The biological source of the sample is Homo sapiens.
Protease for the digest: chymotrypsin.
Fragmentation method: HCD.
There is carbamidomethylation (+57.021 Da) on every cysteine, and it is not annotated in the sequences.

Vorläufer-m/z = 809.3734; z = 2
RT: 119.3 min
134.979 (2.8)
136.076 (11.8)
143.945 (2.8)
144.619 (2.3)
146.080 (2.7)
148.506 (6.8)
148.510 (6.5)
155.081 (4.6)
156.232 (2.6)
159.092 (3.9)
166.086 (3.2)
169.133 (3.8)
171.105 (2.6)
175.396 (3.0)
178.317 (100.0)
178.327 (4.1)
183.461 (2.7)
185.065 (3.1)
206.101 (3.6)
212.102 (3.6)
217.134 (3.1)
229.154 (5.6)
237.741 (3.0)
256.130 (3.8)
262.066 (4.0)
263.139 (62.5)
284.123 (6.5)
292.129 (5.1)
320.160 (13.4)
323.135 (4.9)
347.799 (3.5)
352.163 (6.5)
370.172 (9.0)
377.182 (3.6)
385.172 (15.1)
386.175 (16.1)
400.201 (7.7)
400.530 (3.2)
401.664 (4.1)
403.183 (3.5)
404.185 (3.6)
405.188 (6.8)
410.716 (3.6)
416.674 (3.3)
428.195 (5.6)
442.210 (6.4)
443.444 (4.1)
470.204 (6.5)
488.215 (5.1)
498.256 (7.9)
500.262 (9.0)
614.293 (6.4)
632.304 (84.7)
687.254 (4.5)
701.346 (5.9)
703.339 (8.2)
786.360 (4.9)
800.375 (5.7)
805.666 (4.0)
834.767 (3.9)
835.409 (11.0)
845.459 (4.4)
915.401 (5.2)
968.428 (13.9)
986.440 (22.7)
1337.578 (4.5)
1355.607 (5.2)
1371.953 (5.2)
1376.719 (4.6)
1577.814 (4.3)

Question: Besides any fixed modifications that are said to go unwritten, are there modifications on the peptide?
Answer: No, none to report.

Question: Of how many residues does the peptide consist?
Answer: It has 17 residues.

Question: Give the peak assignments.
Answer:
166.086 y1
263.139 y2
320.160 y3
377.182 y4
632.304 y7
703.339 y8
284.123 b3
488.215 b5
915.401 b9
986.440 b10
1355.607 b15
614.293 y7-H2O
323.135 b4-H2O
470.204 b5-H2O
687.254 b7-H2O
968.428 b10-H2O
256.130 a3
155.081 int. GP
212.102 int. GPG
370.172 int. PGTGG
428.195 int. CGPL

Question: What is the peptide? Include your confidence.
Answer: EGPGFCGPLAPGTGGPF (99%)

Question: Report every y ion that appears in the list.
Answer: y1, y2, y3, y4, y7 and y8.

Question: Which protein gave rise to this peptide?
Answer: IgGFc-binding protein (FCGBP, Q9Y6R7), residues 1873 to 1889.

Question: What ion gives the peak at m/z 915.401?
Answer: Peak at m/z 915.401, assigned b9: the first 9 residues (EGPGFCGPL), charge 1+.